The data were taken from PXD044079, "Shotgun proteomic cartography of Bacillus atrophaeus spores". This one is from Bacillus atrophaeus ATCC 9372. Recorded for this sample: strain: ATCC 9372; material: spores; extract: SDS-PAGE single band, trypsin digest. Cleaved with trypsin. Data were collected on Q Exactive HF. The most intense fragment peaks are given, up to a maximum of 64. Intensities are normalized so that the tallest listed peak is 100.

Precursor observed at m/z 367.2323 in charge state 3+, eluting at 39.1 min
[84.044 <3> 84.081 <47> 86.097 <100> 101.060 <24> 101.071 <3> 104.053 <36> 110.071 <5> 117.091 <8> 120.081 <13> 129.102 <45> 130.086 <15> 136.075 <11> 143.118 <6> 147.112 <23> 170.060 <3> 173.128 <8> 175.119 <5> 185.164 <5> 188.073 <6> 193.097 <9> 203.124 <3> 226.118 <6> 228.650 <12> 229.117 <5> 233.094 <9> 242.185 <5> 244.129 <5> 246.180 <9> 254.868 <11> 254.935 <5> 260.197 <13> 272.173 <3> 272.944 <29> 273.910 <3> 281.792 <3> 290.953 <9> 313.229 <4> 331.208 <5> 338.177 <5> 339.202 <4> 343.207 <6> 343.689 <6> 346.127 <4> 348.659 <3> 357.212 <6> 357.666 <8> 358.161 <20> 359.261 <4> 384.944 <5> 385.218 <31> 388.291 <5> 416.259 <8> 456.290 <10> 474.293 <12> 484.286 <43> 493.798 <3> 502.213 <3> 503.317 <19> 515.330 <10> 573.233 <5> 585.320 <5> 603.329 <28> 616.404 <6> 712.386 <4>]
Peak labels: 147.112 is y1 +K; 260.197 is y2 +L; 388.291 is y3 +K; 503.317 is y4 +D; 616.404 is y5 +I; 493.798 is y8^2+ +RDV; 385.218 is b3 +IRD; 484.286 is b4 +V; 129.102 is y1-18; 130.086 is y1-17; 242.185 is y2-18; 456.290 is a4; 357.212 is int. IDK; 84.081 is immonium K-17; 86.097 is immonium L/I
Match: IRDVIDKLK - 0.99
Elemental formula: C49H90N14O14
Error: -0.9 ppm
Matched intensity: 48%
Cleavages seen: 7 of 8
From protein: Small ribosomal subunit protein uS13 (rpsM, A0ABM5M3P9)
Observed mass: 1098.675 Da
Residues whose order the peaks leave open: R2-D3